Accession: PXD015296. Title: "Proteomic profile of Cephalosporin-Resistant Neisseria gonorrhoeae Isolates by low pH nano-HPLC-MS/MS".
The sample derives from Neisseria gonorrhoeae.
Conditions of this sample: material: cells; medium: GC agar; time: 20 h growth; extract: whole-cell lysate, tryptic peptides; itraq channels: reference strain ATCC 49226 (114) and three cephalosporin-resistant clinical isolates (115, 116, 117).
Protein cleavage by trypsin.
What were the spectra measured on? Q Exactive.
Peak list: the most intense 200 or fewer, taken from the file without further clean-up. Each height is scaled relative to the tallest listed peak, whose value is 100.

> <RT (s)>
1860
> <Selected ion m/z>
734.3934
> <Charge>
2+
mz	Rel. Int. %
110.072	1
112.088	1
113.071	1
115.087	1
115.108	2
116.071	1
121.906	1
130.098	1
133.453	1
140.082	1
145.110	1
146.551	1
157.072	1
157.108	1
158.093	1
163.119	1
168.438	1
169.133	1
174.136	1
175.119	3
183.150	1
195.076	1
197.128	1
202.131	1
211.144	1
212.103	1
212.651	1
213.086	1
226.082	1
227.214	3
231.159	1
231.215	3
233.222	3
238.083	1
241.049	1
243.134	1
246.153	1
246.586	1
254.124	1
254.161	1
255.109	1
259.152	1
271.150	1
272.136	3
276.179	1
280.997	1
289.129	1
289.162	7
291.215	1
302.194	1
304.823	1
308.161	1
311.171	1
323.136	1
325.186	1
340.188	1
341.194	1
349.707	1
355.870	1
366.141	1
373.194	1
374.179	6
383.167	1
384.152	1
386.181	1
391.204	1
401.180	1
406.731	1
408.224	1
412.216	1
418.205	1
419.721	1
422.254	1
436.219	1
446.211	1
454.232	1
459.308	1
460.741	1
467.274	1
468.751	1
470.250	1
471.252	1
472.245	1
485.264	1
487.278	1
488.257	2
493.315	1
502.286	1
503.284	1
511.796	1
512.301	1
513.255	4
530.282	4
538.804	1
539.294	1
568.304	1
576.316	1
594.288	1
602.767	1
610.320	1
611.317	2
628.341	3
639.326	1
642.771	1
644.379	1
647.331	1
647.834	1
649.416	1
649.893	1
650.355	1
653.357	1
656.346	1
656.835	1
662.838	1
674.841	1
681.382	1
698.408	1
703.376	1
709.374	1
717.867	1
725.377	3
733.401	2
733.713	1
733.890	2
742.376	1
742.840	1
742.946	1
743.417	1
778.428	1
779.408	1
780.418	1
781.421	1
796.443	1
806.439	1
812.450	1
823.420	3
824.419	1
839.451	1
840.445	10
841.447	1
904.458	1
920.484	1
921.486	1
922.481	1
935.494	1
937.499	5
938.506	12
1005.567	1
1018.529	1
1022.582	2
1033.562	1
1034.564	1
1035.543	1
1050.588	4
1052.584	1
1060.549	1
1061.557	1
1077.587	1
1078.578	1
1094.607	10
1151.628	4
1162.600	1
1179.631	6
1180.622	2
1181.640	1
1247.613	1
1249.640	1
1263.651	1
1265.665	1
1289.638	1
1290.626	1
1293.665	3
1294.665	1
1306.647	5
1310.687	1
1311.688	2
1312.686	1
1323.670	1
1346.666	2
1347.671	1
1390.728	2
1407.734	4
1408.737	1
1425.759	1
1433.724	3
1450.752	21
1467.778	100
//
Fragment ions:
y(1) +R	175.119
y(2) +N	289.162
y(3) +E	418.205
y(5) +PL	628.341
y(8) +PVN	938.506
y(9) +R	1094.607
b(1) +[+144.1021]-G	202.131
b(2) +G	259.152
b(3) +D	374.179
b(4) +R	530.282
b(7) +PVN	840.445
b(8) +P	937.499
b(9) +L	1050.588
b(10) +E	1179.631
b(11) +N	1293.665
b(11)++	647.331
y(1)-H2O	157.108
y(1)-NH3	158.093
y(2)-H2O	271.150
y(2)-NH3	272.136
y(3)-NH3	401.180
y(5)-NH3	611.317
y(8)-NH3	921.486
y(9)-NH3	1077.587
y(9)-H2O++	538.804
y(9)-NH3++	539.294
y(11)-NH3	1249.640
b(4)-NH3	513.255
b(6)-NH3	709.374
b(7)-NH3	823.420
b(7)-NH3++	412.216
b(8)-NH3++	460.741
b(9)-NH3	1033.562
b(10)-NH3	1162.600
a(1)	174.136
a(2)	231.159
a(4)	502.286
a(7)	812.450
a(9)	1022.582
a(10)	1151.628
a(11)	1265.665
p	1467.778
internal PVN	311.171
internal NPL	325.186
internal PLE	340.188
internal PVNP	408.224
internal NPLE	454.232
internal RPVN	467.274
internal PVNPLE	650.355
Imm-R-NH3	112.088
cleaved tag	145.110
tag reporter	115.108
internal PLE M+1	341.194
a(4) M+1	503.284
b(7)-NH3 M+1	824.419
b(7) M+1	841.447
b(11) M+1	1294.665
Candidate peptides:
  [+144.1021]-GGDRPVNPLENR: very high
Explained intensity: 69%
Bond coverage: 9 of 11
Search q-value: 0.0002
Precursor neutral mass: 1466.772 Da
Stretches of unproven order: P5-N7